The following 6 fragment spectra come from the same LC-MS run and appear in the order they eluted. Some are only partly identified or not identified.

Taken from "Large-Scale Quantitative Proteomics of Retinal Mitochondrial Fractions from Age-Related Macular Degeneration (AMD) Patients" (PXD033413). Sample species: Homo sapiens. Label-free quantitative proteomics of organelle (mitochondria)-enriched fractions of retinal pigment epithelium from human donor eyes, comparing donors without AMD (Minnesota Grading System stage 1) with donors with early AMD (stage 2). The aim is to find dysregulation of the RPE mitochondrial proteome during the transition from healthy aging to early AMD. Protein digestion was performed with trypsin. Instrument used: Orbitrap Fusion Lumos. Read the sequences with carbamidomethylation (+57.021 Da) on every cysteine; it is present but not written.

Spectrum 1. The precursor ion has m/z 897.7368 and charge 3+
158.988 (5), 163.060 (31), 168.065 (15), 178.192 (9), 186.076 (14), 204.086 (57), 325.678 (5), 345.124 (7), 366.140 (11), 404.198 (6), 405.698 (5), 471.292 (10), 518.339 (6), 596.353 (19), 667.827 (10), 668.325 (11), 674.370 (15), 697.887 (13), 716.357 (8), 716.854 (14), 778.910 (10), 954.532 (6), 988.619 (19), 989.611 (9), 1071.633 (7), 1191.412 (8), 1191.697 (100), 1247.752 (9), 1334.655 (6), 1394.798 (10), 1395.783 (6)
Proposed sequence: no peptide assigned
Precursor neutral mass: 2690.189 Da

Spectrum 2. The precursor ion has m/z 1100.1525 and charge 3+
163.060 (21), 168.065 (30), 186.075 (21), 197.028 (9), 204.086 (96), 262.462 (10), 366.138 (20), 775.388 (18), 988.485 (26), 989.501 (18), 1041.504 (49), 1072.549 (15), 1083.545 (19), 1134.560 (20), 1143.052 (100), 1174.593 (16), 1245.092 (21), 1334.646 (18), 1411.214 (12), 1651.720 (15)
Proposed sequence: KYQTLN(HexNAc2Hex5)CSVNVNCVNIR
Match confidence: 90%
Lower-ranked matches: none found
Chemical formula: C132H220N30O63S2; Protein match: Integrin alpha-6 (ITGA6, P23229); Precursor neutral mass: 3297.436 Da
Fragment matches:
Y1^2+ 1143.052
ox HexNAc 204.086
Y0^2+ 1041.504
ox HexNAc-2H2O 168.065
y8 988.485
ox HexNAc-H2O 186.075
ox HexHexNAc 366.138
y6 775.388
y11 1334.646
y10 1174.593

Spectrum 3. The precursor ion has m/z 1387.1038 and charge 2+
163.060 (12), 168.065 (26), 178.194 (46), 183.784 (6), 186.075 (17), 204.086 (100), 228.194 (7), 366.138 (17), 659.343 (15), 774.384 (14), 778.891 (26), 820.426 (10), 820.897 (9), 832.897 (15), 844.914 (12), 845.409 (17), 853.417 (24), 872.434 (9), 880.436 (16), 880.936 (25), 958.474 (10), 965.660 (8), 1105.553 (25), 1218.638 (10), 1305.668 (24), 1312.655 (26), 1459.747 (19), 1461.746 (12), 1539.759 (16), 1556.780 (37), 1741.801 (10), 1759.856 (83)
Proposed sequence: N(HexNAc2Hex5)HSIFLADINQER
Match confidence: 90%
Lower-ranked matches: none found
Chemical formula: C113H181N23O57; Protein match: Palmitoyl-protein thioesterase 1 (PPT1, P50897); Precursor neutral mass: 2772.193 Da
Fragment matches:
ox HexNAc 204.086
Y1 1759.856
Y0 1556.780
ox HexNAc-2H2O 168.065
Y0^2+ 778.891
y9 1105.553
y11 1305.668
ox HexHexNAc 366.138
ox HexNAc-H2O 186.075
y7 845.409
b8-18 880.436
y5 659.343
y10 1218.638

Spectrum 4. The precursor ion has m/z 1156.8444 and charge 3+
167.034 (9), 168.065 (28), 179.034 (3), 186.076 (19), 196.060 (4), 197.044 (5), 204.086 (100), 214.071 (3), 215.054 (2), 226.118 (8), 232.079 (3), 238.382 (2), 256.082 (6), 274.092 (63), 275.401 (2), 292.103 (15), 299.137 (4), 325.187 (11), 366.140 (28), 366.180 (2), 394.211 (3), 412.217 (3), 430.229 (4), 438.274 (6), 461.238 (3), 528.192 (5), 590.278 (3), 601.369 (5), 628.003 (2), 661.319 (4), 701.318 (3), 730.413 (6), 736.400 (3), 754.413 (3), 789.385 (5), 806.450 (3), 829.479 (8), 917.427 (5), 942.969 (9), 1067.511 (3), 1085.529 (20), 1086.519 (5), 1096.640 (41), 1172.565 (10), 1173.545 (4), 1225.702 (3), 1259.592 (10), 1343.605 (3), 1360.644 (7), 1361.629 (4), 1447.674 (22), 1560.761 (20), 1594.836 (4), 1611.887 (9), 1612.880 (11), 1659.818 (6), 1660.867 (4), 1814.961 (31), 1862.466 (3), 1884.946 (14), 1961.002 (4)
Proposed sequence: AN(HexNAc3Hex5Fuc1NeuAc1)TTQPGIVEGGQVLK
Match confidence: 90%
Lower-ranked matches: none found
Chemical formula: C140H234N24O76; Protein match: Integrin alpha-V (ITGAV, P06756); Precursor neutral mass: 3467.511 Da
Fragment matches:
ox HexNAc 204.086
ox NeuAc-H2O 274.092
y11 1096.640
Y1 1814.961
ox HexNAc-2H2O 168.065
ox HexHexNAc 366.140
ox HexNAc-H2O 186.076
ox NeuAc 292.103
Y0 isotope 1612.880
Y0 1611.887
y8 829.479
int(QP) 226.118
y7 730.413
ox Hex2HexNAc 528.192
y6 601.369
Y1+Fuc 1961.002
Y0^2+ 806.450

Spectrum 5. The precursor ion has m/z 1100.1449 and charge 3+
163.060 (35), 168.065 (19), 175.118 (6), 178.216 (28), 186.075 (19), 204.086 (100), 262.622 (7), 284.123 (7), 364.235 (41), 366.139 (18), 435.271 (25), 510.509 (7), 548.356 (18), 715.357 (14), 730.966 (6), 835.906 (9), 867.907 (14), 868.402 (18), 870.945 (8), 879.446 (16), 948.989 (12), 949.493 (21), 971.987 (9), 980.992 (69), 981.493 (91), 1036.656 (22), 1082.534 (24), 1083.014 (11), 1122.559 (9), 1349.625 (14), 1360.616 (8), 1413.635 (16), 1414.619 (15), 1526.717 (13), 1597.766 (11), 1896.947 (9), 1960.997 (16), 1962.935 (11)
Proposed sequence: LLHALGGDDFLGM(ox)LN(HexNAc2Hex7)R
Match confidence: 90%
Lower-ranked matches: none found
Chemical formula: C135H220N24O68S; Protein match: Prenylcysteine oxidase 1 (PCYOX1, Q9UHG3); Precursor neutral mass: 3297.413 Da
Fragment matches:
ox HexNAc 204.086
y8 981.493
Y1^2+ 980.992
b3 364.235
b4 435.271
Y2^2+ 1082.534
ox HexNAc-2H2O 168.065
ox HexNAc-H2O 186.075
ox HexHexNAc 366.139
b5 548.356
Y0^2+ 879.446
Y1 1960.997
y1 175.118

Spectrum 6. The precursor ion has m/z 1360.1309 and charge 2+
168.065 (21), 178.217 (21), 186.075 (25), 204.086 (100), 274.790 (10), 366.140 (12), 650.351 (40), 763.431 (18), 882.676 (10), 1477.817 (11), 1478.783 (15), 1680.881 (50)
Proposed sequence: none found
Precursor neutral mass: 2718.247 Da